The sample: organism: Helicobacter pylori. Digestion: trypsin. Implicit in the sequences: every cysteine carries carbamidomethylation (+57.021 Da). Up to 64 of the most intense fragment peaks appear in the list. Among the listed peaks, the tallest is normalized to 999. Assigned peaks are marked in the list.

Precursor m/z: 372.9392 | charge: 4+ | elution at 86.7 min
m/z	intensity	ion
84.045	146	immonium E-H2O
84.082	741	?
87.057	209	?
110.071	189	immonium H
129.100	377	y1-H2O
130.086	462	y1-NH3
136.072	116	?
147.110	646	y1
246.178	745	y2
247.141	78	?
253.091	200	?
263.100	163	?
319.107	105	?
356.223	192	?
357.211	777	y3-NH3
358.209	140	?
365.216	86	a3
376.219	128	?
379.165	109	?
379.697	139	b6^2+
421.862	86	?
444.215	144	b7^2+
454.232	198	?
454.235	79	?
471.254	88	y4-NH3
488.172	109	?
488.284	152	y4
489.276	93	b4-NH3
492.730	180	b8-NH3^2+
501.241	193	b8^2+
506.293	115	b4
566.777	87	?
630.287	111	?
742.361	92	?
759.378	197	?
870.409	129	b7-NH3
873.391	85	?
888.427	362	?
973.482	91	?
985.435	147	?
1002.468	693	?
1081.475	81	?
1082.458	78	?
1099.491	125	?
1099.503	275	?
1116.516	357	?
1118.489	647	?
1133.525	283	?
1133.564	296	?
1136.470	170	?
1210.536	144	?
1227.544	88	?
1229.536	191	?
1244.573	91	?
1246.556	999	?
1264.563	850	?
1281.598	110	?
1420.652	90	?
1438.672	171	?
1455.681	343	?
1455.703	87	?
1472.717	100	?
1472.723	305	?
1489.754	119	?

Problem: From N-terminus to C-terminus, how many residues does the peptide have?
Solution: Residue count: 12.

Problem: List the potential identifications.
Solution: KYTIHDENNQVK
Match confidence: 0.95

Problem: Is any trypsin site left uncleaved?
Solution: 1, C-terminal to K1.